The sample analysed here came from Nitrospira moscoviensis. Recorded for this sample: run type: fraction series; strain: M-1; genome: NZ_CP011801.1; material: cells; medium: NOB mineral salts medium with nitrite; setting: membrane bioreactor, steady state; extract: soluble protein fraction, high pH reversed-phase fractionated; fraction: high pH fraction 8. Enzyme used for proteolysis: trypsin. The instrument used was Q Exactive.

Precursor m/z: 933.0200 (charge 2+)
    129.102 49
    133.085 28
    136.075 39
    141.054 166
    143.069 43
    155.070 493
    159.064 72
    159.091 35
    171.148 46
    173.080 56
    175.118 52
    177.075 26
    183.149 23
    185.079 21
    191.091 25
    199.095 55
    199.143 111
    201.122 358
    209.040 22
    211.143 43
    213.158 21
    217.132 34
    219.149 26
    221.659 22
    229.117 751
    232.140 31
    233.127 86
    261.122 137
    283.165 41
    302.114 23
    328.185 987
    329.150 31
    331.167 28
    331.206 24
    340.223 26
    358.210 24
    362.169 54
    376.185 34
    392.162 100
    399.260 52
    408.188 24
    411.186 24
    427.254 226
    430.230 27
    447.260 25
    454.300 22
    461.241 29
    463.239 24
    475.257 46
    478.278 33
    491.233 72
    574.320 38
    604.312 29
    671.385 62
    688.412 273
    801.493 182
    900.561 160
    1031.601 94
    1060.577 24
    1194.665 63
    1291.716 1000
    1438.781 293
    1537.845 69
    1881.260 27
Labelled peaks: y11 = 1291.716, b3 = 328.185, b2 = 229.117, a2 = 201.122, y12 = 1438.781, y6 = 688.412, b4 = 427.254, y7 = 801.493, y8 = 900.561, int(PY) = 261.122, int(VV) = 199.143, int(PYM) = 392.162, y9 = 1031.601, int(PY-CO) = 233.127, int(PYMV) = 491.233, y13 = 1537.845, y10 = 1194.665, a4 = 399.260, y1 = 175.118, int(VV-CO) = 171.148, int(LP) = 211.143, Y immonium = 136.075, b5 = 574.320, y4 = 478.278, y2 = 232.140, int(PYMVL) = 604.312, y3 = 331.206, int(PLF) = 358.210, int(FPY) = 408.188, int(LP-CO) = 183.149, int(IV) = 213.158
Suggested sequence: DIVVFPYMVLPLFVGR
Estimated confidence: near certain, 99%
Chemical formula: C92H141N19O20S
Theoretical neutral mass: 1864.0321 Da
Mass error: -3.6 ppm
Matched intensity: 76%
Bonds covered: 13 of 15
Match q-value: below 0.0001